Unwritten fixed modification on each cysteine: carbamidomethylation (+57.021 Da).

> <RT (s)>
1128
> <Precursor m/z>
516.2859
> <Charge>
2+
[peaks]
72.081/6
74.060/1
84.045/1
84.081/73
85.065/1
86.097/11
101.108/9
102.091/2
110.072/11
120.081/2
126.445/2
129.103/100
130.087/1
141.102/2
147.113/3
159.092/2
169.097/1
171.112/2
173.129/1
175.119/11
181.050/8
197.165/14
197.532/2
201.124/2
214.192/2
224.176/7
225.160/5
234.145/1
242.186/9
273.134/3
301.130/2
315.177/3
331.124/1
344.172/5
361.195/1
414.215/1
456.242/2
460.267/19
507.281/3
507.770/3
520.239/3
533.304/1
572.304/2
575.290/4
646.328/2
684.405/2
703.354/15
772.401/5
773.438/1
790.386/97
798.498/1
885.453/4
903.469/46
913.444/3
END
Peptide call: KLSGADVWR
Estimated probability: 99%
Formula: C46H74N14O13 | Precursor mass error: +1.2 ppm | Cleavages seen: 8 of 8 | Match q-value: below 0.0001 | Protein: Alanine--tRNA ligase (ALA1, A0A8S8ZG11) | Location: 552-560 | Observed mass: 1030.557 Da
Peak identities:
72.081,V immonium
84.081,K-NH3 immonium
86.097,L/I immonium
101.108,a1
159.092,W immonium
173.129,LS-CO internal
175.119,y1
201.124,LS internal
214.192,a2
224.176,b2-H2O
225.160,b2-NH3
242.186,b2
331.124,SGAD internal
344.172,y2-NH3
361.195,y2
460.267,y3
507.281,precursor-H2O++
507.770,precursor-NH3++
572.304,b6
575.290,y4
646.328,y5
703.354,y6
790.386,y7
885.453,y8-H2O
903.469,y8

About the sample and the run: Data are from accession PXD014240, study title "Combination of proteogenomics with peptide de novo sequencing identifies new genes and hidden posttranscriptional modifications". The origin of the sample is Sordaria macrospora. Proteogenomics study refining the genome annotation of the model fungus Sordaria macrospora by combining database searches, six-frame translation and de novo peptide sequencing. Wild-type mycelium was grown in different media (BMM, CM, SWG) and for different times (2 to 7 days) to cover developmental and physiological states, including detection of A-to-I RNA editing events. Proteins were subjected to digestion with trypsin.